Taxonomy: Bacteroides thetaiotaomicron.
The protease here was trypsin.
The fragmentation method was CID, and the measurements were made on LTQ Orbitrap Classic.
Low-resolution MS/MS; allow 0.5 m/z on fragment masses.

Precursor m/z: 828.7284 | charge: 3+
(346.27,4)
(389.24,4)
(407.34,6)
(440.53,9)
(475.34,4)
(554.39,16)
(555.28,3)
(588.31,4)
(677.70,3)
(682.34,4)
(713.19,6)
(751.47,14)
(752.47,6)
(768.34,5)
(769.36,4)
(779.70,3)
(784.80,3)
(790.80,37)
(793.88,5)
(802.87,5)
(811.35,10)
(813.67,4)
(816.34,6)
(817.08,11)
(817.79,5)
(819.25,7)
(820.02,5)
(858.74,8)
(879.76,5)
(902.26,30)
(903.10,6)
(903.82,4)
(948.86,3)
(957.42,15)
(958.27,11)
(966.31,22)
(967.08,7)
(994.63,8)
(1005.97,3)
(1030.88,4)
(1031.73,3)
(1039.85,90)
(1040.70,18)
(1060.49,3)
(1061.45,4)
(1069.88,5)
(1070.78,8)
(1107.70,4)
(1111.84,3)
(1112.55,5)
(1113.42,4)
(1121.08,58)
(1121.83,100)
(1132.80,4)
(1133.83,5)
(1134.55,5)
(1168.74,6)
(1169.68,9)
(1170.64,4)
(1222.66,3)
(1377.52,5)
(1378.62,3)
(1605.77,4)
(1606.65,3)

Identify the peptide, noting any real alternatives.
DKYFQSYQAMDIDKYIEQAK (prob. 99%)

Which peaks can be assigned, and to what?
y17++ 1039.85
y18++ 1121.08
y19+++ 790.80
y15++ 902.26
y16++ 966.31
b4 554.39
y16-H2O++ or y16-NH3++ 957.42
y6 751.47
y7++ 440.53
b19++ 1169.68
y14++ or b14-H2O++ 858.74
y8 994.63
b3 407.34
y12++ 713.19
b11 1377.52
y7 879.76
y5 588.31
b3-H2O 389.24
y4 475.34
y3 346.27
b13 1605.77
b5 682.34
y9 1107.70
y11++ 677.70
y10 1222.66
b13 isotope 1606.65
b11 isotope 1378.62
b4 isotope 555.28
b8 1060.49

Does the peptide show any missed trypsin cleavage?
2, C-terminal to K2 and K14.

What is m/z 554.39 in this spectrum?
Assignment for m/z 554.39: b4, i.e. the first 4 residues (DKYF), charge 1+.

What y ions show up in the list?
y3, y4, y5, y6, y7, y8, y9, y10, y11, y12, y15, y16, y17, y18 and y19.